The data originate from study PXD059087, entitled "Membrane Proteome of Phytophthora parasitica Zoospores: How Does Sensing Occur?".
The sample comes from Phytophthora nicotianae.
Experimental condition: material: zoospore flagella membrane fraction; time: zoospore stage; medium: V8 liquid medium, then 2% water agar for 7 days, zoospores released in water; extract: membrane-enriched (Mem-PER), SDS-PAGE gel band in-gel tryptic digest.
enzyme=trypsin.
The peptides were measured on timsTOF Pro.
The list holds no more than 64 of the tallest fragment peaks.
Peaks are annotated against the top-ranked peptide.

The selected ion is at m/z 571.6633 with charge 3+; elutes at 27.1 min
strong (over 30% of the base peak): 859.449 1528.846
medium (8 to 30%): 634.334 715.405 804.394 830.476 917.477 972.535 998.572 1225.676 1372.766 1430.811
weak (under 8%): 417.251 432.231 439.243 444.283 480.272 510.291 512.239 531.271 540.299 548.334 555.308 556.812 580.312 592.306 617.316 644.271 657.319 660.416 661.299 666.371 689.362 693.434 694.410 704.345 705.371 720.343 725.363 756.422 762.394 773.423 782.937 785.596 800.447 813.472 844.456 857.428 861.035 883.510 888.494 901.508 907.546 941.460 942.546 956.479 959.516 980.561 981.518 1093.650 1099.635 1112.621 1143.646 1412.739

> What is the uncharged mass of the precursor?
Result 1711.968 Da; calc: (m/z − 1.00728) × 3.

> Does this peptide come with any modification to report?
Negative.

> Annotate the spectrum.
y4 at 444.283, y8 at 830.476, y9 at 901.508, y10 at 998.572, y11 at 1112.621, y11++ at 556.812, y12 at 1225.676, y13 at 1372.766, y15 at 1528.846, y15+++ at 510.291, y16++ at 800.447, b7 at 715.405, b9 at 883.510, y10-H2O at 980.561, y10-NH3 at 981.518, y14-NH3 at 1412.739, y15-NH3++ at 756.422, int(VGFL) at 417.251

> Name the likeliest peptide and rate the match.
LAVGFLNPANSGKPSIK (99%)
Further peaks fit a co-eluting peptide: GIIPGAPQSFR, 2+, precursor 571.82. Ions: y5 at 634.334, y6 at 705.371, y7 at 762.394, y8 at 859.449, y9 at 972.535